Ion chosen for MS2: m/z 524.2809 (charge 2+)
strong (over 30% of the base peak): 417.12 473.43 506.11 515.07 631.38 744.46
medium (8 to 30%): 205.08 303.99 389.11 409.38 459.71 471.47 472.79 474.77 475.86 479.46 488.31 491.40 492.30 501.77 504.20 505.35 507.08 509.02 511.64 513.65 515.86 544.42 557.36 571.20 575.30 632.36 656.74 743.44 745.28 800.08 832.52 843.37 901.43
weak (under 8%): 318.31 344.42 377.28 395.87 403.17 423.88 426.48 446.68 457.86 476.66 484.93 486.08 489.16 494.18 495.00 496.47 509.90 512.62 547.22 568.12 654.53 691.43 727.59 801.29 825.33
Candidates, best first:
1. GM(+15.99)VLSAPGATK: 0.99
Modifications: oxidation on M2; Chemical formula: C44H78N12O15S; Monoisotopic mass: 1046.5430 Da; Mass error: +4.0 ppm; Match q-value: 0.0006; Species: Trypanosoma brucei
Identified fragments:
473.43 → y_5
544.42 → y_6
631.38 → y_7
744.46 → y_8
843.37 → y_9
205.08 → b_2
303.99 → b_3
417.12 → b_4
504.20 → b_5
575.30 → b_6
901.43 → b_10
557.36 → b_6-H2O
654.53 → b_7-H2O
389.11 → a_4
515.07 → precursor-H2O^2+
632.36 → y_7 13C
745.28 → y_8 13C

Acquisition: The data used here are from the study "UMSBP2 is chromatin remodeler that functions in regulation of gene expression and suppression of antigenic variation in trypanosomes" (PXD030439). Biological source: Trypanosoma brucei. Recorded for this sample: material: cell lysate; treatment: affinity pull-down with TbUMSBP2 bait; extract: high-salt eluate, SDS-PAGE gel band, tryptic digest. Proteins were proteolysed with trypsin. MS instrument: LTQ Orbitrap | fragmentation: CID. Expect fragment mass errors of up to 0.5 m/z.